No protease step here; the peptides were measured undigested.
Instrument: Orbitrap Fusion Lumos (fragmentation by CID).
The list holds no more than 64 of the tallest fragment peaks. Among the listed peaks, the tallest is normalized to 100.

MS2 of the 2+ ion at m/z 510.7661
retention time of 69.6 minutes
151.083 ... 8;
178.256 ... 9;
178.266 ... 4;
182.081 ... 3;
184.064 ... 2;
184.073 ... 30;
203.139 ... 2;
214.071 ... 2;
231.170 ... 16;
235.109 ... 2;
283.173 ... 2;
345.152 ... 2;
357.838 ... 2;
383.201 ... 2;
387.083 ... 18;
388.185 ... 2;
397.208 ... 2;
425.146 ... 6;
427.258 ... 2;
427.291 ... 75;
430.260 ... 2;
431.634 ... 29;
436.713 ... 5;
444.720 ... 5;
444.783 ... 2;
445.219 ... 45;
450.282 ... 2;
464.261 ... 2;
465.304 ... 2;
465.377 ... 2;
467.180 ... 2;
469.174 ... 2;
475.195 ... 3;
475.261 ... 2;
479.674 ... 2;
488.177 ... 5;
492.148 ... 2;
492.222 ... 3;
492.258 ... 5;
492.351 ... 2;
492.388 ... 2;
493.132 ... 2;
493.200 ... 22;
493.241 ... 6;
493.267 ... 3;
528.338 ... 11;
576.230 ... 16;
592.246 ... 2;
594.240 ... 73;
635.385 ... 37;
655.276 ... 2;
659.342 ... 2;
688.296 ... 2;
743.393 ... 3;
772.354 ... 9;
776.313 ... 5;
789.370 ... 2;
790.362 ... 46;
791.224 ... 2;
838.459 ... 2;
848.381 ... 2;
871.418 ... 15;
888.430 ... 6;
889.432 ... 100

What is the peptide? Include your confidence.
FSEETPVVL
Conf.: confident, 99%
Other candidates: none

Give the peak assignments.
231.170: y2 | 235.109: b2 | 427.291: y4 | 528.338: y5 | 576.230: b5-18 | 594.240: b5 | 772.354: b7-18 | 790.362: b7 | 871.418: b8-18 | 889.432: b8

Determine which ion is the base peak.
The ion b8 accounts for m/z 889.432: the first 8 residues (FSEETPVV), charge 1+.